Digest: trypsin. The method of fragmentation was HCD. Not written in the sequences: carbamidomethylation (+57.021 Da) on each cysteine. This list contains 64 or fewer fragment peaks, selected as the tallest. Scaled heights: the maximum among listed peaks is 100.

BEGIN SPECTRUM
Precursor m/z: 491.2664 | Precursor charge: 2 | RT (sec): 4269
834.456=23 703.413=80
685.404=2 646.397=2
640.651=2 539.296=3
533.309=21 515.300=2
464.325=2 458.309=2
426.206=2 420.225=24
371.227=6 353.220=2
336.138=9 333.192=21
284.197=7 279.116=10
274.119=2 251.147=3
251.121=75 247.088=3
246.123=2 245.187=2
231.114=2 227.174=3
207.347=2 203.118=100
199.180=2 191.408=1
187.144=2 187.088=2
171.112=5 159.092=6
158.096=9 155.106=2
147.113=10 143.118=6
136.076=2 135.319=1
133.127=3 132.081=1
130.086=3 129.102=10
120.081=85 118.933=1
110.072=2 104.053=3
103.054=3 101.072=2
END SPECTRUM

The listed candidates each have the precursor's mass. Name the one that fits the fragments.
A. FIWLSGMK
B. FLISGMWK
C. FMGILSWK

Chosen: C (FMGILSWK). The b and y ions that match come to 2 for A, 3 for B and 9 for C.

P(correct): 0.99
Fragment assignments: Imm-F = 120.081, y6 = 703.413, a2 = 251.121, y3 = 420.225, y7 = 834.456, y2 = 333.192, y4 = 533.309, y1-H2O = 129.102, y1 = 147.113, b2 = 279.116, b3 = 336.138, internal GIL = 284.197, internal GILS = 371.227, Imm-W = 159.092, internal GI-CO = 143.118, internal GI = 171.112, Imm-M = 104.053, y1-NH3 = 130.086, internal IL = 227.174, y5 = 646.397, internal IL-CO = 199.180, internal SW = 274.119, y4-H2O = 515.300, internal SW-CO = 246.123, y6-H2O = 685.404